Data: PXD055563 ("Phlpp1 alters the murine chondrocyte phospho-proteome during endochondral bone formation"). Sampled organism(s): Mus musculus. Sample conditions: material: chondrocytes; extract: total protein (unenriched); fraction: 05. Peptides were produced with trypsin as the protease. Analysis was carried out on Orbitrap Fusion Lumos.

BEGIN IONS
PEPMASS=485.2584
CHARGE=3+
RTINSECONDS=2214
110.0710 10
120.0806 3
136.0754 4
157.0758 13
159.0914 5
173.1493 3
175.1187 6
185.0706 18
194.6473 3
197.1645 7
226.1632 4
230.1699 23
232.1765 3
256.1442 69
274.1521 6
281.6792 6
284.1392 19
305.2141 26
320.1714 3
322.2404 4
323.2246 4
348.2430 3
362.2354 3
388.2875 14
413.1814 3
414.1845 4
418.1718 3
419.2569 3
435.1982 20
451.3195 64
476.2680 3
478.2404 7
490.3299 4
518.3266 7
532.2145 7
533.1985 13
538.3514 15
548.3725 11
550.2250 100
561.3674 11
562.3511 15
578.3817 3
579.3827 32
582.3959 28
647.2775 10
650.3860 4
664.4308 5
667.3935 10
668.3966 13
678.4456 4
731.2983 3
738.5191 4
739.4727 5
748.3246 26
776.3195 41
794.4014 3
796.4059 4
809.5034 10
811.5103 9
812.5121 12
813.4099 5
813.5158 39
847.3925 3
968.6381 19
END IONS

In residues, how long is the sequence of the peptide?
Residue count: 9.

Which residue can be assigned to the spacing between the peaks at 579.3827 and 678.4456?
A residue mass of 99.0684, that of valine (V), matches the observed gap of 99.0629.

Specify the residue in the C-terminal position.
Lysine (K)

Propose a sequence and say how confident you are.
RYDDPEVQK(tmtpro)
Posterior probability: 99%

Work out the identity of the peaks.
550.2250 is b4, 451.3195 is y1, 776.3195 is b6, 579.3827 is y2, 748.3246 is a6, 305.2141 is tag ion, 435.1982 is b3, 562.3511 is y2-NH3, 533.1985 is b4-NH3, 561.3674 is y2-H2O, 647.2775 is b5, 532.2145 is b4-H2O, 281.6792 is y2-NH3++, 678.4456 is y3, 226.1632 is y1++, 136.0754 is Imm-Y, 418.1718 is b3-NH3, 320.1714 is b2